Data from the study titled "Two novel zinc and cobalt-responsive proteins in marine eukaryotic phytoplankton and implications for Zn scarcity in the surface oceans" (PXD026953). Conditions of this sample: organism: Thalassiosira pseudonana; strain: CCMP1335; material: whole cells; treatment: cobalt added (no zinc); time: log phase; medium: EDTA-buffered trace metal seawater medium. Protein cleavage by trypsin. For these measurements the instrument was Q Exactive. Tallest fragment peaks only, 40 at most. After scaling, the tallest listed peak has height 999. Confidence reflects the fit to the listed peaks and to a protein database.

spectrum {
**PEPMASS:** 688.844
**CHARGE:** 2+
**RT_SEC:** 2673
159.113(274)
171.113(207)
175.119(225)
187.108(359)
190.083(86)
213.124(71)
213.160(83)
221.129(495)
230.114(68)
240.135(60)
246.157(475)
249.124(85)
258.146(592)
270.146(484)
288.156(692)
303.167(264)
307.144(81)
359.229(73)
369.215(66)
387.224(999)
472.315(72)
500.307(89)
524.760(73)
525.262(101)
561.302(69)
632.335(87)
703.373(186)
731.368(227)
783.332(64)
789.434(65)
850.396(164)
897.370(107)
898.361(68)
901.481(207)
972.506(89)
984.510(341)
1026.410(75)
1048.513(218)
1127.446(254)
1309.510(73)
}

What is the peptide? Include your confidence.
SVAAPTM[+15.9949]AASLDAR
Certainty: 99%

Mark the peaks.
175.12 is y1, 246.16 is y2, 561.30 is y5, 632.34 is y6, 703.37 is y7, 1048.51 is y10, 524.76 is y10++, 187.11 is b2, 258.15 is b3, 984.51 is y10-CH4SO, 240.14 is b3-H2O, 159.11 is a2, 230.11 is internal AAS, 270.15 is internal APT

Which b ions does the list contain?
b2 and b3.